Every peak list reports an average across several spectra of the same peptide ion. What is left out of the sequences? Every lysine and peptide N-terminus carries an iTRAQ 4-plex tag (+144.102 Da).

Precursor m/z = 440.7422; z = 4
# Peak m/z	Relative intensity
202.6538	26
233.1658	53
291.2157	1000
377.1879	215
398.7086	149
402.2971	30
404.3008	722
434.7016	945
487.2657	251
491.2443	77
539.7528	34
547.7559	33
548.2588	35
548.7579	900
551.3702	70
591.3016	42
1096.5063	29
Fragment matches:
y2^2: 202.6538
y1: 291.2157
b5^2: 377.1879
y2: 404.3008
b6^2: 434.7016
b3: 487.2657
b7^2: 491.2443
b8-18^2: 539.7528
b8^2: 548.7579
y3: 551.3702
b8: 1096.5063
Candidate peptides:
- NLDEHDIDIFLK: 99%
Modifications: only the fixed ones; Formula: C74[13C]6H126N18[15N]2O24; Calculated mass: 1758.9396 Da

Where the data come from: The specimen is from Plasmodium falciparum. The peptide ions were fragmented by HCD.